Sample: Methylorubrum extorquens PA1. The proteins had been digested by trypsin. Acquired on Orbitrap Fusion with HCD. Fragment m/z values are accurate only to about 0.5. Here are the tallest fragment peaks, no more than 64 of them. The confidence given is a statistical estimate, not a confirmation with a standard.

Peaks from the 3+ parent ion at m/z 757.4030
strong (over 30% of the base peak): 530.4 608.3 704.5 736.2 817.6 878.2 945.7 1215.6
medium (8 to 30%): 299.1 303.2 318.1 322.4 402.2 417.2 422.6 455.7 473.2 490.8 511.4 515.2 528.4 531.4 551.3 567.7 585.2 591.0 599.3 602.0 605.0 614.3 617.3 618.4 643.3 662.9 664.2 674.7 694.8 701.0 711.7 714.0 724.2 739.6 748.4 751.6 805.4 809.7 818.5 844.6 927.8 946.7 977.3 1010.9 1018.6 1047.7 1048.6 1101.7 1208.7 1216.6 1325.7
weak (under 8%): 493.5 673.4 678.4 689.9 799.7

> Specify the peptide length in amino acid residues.
A total of 22 residues.

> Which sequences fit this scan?
AVM[Oxidation]VVHNETATGVTSNIGAVRK
Estimated confidence: 99%
Alternatives: none found

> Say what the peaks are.
303.2 [y2]; 318.1 [b3]; 322.4 [y6(2+)]; 402.2 [y3]; 417.2 [b4]; 473.2 [y4]; 530.4 [y5]; 531.4 [y5 iso1]; 551.3 [y11(2+)]; 602.0 [y12(2+)]; 605.0 [b12-H2O(2+)]; 643.3 [y6]; 701.0 [y20(3+)]; 714.0 [b14(2+)]; 748.4 [b15-H2O(2+)]; 751.6 [p-H2O(3+)]; 809.7 [y16(2+)]; 844.6 [y8]; 878.2 [y17(2+)]; 927.8 [y18(2+)]; 945.7 [y9]; 946.7 [y9 iso1]; 977.3 [y19(2+)]; 1101.7 [y11]; 1208.7 [b12-H2O]; 1325.7 [b13]

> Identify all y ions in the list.
y2, y3, y4, y5, y6, y8, y9, y11, y12, y16, y17, y18, y19 and y20.